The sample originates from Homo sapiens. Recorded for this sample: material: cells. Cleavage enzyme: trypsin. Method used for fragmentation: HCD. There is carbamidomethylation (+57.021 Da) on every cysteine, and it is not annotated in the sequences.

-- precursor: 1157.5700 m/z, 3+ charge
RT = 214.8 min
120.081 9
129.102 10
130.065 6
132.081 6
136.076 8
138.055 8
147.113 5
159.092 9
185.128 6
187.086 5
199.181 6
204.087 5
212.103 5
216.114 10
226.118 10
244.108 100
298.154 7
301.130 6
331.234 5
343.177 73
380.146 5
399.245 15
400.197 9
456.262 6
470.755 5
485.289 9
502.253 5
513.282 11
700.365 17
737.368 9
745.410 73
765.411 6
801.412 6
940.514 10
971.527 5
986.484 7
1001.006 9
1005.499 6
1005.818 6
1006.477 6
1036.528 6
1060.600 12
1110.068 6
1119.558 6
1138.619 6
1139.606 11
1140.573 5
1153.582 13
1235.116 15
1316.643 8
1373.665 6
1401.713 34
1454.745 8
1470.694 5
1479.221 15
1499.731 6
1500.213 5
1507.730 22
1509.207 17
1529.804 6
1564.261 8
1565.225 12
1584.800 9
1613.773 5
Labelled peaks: 120.081 -> Imm-F, 129.102 -> y1-H2O+, 136.076 -> Imm-Y, 147.113 -> y1+, 159.092 -> Imm-W, 185.128 -> int LA, 212.103 -> int PN, 216.114 -> a2+, 244.108 -> b2+, 331.234 -> y3+, 343.177 -> b3+, 456.262 -> b4+, 485.289 -> a5+, 513.282 -> b5+, 745.410 -> y7+, 765.411 -> y14++, 1001.006 -> y18++, 1036.528 -> y19++, 1060.600 -> y10+, 1110.068 -> y20++, 1153.582 -> y21++, 1235.116 -> y22++, 1316.643 -> y23++, 1373.665 -> y24++, 1401.713 -> y13+, 1470.694 -> y26-NH3++, 1479.221 -> y26++, 1507.730 -> y27++, 1529.804 -> y14+, 1564.261 -> y28++
Assignment: GWVLGPNNYYSFASQQQKPEDTTIPSTELAK selected as M+1, probability 90%
Modified residues: none | Theoretical neutral mass: 3468.6838 Da | Explained intensity: 66% | Bonds covered: 17 of 30 | Source protein: 26S proteasome non-ATPase regulatory subunit 8 (PSMD8, P48556) | Organism: Homo sapiens